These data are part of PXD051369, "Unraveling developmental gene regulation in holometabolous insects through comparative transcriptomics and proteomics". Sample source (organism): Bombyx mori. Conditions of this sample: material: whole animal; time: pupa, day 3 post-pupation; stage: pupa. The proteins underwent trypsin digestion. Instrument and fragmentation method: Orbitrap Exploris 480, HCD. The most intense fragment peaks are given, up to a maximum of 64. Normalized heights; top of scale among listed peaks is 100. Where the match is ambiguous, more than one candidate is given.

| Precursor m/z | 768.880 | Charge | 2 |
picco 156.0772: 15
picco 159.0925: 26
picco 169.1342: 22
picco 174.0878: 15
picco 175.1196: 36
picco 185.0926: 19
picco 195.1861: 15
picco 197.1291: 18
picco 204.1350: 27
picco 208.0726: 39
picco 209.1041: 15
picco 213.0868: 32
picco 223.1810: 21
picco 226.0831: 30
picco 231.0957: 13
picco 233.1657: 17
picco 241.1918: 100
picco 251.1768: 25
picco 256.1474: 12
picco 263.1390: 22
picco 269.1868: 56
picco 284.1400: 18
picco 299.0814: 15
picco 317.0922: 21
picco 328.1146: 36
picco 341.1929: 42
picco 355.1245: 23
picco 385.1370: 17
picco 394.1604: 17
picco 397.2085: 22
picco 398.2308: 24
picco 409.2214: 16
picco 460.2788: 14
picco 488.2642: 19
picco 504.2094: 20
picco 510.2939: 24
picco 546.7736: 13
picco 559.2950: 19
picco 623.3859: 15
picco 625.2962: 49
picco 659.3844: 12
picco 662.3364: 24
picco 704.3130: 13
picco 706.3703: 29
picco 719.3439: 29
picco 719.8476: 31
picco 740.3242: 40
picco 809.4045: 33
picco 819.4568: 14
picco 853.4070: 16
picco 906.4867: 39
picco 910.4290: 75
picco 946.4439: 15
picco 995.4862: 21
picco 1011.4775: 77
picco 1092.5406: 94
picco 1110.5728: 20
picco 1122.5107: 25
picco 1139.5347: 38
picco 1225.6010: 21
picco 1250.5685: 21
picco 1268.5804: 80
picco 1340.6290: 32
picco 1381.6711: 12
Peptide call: VPDDGFSLFAFHGK (prob. 99%)
PTMs: none; Share of listed intensity explained: 20%; Protein match: Beta-1,3-glucan recognition protein 3 (bGRP3, B5BSX8); Residues: 43-56; Taxon: Bombyx mori; Neutral mass: 1535.745 Da; Termini: one end was not made by the enzyme
Ion assignments:
picco 156.0772: 15 <n/a>
picco 159.0925: 26 <n/a>
picco 169.1342: 22 <a2>
picco 174.0878: 15 <n/a>
picco 175.1196: 36 <n/a>
picco 185.0926: 19 <n/a>
picco 195.1861: 15 <n/a>
picco 197.1291: 18 <b2>
picco 204.1350: 27 <y2>
picco 208.0726: 39 <n/a>
picco 209.1041: 15 <n/a>
picco 213.0868: 32 <n/a>
picco 223.1810: 21 <n/a>
picco 226.0831: 30 <n/a>
picco 231.0957: 13 <n/a>
picco 233.1657: 17 <n/a>
picco 241.1918: 100 <n/a>
picco 251.1768: 25 <n/a>
picco 256.1474: 12 <n/a>
picco 263.1390: 22 <n/a>
picco 269.1868: 56 <n/a>
picco 284.1400: 18 <n/a>
picco 299.0814: 15 <n/a>
picco 317.0922: 21 <n/a>
picco 328.1146: 36 <n/a>
picco 341.1929: 42 <y3>
picco 355.1245: 23 <n/a>
picco 385.1370: 17 <n/a>
picco 394.1604: 17 <n/a>
picco 397.2085: 22 <n/a>
picco 398.2308: 24 <n/a>
picco 409.2214: 16 <n/a>
picco 460.2788: 14 <n/a>
picco 488.2642: 19 <y4>
picco 504.2094: 20 <n/a>
picco 510.2939: 24 <n/a>
picco 546.7736: 13 <n/a>
picco 559.2950: 19 <y5>
picco 623.3859: 15 <n/a>
picco 625.2962: 49 <n/a>
picco 659.3844: 12 <n/a>
picco 662.3364: 24 <n/a>
picco 704.3130: 13 <n/a>
picco 706.3703: 29 <y6>
picco 719.3439: 29 <y13^2+>
picco 719.8476: 31 <y13^2+ isotope>
picco 740.3242: 40 <n/a>
picco 809.4045: 33 <n/a>
picco 819.4568: 14 <y7>
picco 853.4070: 16 <n/a>
picco 906.4867: 39 <y8>
picco 910.4290: 75 <n/a>
picco 946.4439: 15 <n/a>
picco 995.4862: 21 <n/a>
picco 1011.4775: 77 <n/a>
picco 1092.5406: 94 <n/a>
picco 1110.5728: 20 <y10>
picco 1122.5107: 25 <n/a>
picco 1139.5347: 38 <n/a>
picco 1225.6010: 21 <y11>
picco 1250.5685: 21 <n/a>
picco 1268.5804: 80 <n/a>
picco 1340.6290: 32 <y12>
picco 1381.6711: 12 <n/a>